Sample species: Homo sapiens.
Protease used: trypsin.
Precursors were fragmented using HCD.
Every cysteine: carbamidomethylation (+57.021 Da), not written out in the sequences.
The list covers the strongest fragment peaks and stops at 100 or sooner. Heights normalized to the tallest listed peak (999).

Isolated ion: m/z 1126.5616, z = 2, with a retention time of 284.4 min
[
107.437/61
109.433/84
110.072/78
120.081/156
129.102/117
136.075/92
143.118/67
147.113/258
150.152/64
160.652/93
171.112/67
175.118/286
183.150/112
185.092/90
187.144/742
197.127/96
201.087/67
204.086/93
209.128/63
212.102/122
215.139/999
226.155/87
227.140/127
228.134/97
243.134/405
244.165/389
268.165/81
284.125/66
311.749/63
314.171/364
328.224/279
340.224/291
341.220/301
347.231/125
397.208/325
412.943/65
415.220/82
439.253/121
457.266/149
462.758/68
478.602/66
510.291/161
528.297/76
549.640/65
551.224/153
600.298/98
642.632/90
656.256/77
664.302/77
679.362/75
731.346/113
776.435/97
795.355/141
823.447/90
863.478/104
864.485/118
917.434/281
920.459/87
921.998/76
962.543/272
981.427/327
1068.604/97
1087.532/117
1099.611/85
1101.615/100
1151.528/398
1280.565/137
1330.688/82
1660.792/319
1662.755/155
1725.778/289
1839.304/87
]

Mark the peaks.
175.118,y1
551.224,y4
664.302,y5
795.355,y6
981.427,y7
1151.528,y9
1280.565,y10
215.139,b2
328.224,b3
457.266,b4
528.297,b5
731.346,y6-CH4SO
917.434,y7-CH4SO
1087.532,y9-CH4SO
197.127,b2-H2O
439.253,b4-H2O
510.291,b5-H2O
187.144,a2
314.171,IEA internal
120.081,Imm-F

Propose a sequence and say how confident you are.
TIIEAPSFLEGLWMIM(ox)NDR, probability 0.99

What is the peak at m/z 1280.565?
For m/z 1280.565, the assignment is y10: the last 10 residues (EGLWMIMNDR), charge 1+.

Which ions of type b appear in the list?
b2, b3, b4 and b5.